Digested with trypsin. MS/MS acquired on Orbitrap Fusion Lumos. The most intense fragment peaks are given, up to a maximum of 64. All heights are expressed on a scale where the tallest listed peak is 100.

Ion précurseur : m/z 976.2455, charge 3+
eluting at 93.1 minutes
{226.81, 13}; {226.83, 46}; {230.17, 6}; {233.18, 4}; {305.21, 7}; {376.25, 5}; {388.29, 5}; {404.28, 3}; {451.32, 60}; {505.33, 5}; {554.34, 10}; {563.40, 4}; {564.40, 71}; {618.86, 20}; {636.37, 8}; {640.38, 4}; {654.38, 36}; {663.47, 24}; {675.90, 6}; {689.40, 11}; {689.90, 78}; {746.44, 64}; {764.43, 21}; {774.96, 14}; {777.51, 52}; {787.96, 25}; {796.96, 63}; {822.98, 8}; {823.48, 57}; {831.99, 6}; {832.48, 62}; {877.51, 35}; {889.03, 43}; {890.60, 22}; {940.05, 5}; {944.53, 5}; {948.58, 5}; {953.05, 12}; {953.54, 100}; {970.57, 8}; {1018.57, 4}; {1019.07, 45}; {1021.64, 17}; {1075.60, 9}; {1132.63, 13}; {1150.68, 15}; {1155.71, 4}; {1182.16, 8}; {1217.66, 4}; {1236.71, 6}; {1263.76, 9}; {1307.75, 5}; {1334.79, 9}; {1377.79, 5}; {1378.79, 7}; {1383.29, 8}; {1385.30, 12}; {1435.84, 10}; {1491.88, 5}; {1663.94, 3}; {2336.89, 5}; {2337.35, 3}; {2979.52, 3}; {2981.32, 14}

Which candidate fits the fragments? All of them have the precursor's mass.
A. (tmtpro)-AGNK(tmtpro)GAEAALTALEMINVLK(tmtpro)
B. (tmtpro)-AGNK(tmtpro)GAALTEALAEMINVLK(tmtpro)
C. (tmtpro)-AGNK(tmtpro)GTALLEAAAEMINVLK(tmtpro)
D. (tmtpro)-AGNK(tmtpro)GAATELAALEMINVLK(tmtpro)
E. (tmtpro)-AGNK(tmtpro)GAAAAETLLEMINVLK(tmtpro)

A: (tmtpro)-AGNK(tmtpro)GAEAALTALEMINVLK(tmtpro). Matches among the b and y ions: 30 for A, 17 for B, 14 for C, 21 for D and 18 for E.

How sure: very strong
Explained peaks: 451.32 (y1), 564.40 (y2), 663.47 (y3), 777.51 (y4), 890.60 (y5), 1021.64 (y6), 1150.68 (y7), 1263.76 (y8), 1334.79 (y9), 1435.84 (y10), 774.96 (y11++), 376.25 (b1), 554.34 (b6++), 1236.71 (b7), 618.86 (b7++), 1307.75 (b8), 654.38 (b8++), 1378.79 (b9), 689.90 (b9++), 1491.88 (b10), 746.44 (b10++), 796.96 (b11++), 1663.94 (b12), 832.48 (b12++), 889.03 (b13++), 953.54 (b14++), 1019.07 (b15++), 1075.60 (b16++), 1132.63 (b17++), 1182.16 (b18++), 787.96 (b11-H2O++), 823.48 (b12-H2O++), 944.53 (b14-H2O++), 970.57 (precursor-NH3+++), 305.21 (whole tag)